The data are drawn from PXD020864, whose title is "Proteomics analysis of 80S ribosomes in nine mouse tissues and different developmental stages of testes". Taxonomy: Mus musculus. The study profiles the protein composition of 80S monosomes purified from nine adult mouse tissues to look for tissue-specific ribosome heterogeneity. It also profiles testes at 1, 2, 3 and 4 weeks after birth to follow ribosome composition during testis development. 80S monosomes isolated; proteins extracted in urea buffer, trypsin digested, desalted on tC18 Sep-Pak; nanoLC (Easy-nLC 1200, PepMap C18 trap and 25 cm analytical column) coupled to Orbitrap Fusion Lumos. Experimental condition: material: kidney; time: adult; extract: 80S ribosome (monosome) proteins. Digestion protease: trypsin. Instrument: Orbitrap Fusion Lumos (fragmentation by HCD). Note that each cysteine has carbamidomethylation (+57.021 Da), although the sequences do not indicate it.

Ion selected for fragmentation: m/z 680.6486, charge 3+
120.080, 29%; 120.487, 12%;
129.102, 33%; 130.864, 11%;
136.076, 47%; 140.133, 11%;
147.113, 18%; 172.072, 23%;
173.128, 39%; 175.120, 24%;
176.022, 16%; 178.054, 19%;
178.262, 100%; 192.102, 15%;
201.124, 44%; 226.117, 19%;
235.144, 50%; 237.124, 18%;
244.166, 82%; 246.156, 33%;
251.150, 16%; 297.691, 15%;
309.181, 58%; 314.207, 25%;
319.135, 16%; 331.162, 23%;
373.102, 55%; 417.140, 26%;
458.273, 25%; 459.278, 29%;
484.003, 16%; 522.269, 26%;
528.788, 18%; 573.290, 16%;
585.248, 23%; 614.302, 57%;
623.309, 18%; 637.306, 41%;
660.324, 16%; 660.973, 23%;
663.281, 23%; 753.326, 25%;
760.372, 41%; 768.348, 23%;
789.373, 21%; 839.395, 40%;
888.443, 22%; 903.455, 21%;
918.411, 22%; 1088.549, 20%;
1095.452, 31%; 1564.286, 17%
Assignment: [Carbamyl]-QFEHLDPQNQHTFEAR, very likely
Elemental formula: C88H126N28O29
Calculated monoisotopic mass: 2038.9246 Da
Bond coverage: 10 of 15
Order not shown by the fragments: E3-H4, L5-D6, P7-N9, F13-E14
Ion assignments:
120.080, 29% = immonium F; 120.487, 12% = ?;
129.102, 33% = ?; 130.864, 11% = ?;
136.076, 47% = ?; 140.133, 11% = ?;
147.113, 18% = ?; 172.072, 23% = b1;
173.128, 39% = ?; 175.120, 24% = y1;
176.022, 16% = ?; 178.054, 19% = ?;
178.262, 100% = ?; 192.102, 15% = ?;
201.124, 44% = ?; 226.117, 19% = ?;
235.144, 50% = ?; 237.124, 18% = ?;
244.166, 82% = ?; 246.156, 33% = y2;
251.150, 16% = ?; 297.691, 15% = ?;
309.181, 58% = ?; 314.207, 25% = ?;
319.135, 16% = b2; 331.162, 23% = ?;
373.102, 55% = ?; 417.140, 26% = ?;
458.273, 25% = ?; 459.278, 29% = ?;
484.003, 16% = ?; 522.269, 26% = y4;
528.788, 18% = ?; 573.290, 16% = ?;
585.248, 23% = b4; 614.302, 57% = y10++;
623.309, 18% = y5; 637.306, 41% = ?;
660.324, 16% = ?; 660.973, 23% = ?;
663.281, 23% = ?; 753.326, 25% = ?;
760.372, 41% = y6; 768.348, 23% = ?;
789.373, 21% = ?; 839.395, 40% = ?;
888.443, 22% = y7; 903.455, 21% = ?;
918.411, 22% = ?; 1088.549, 20% = ?;
1095.452, 31% = ?; 1564.286, 17% = ?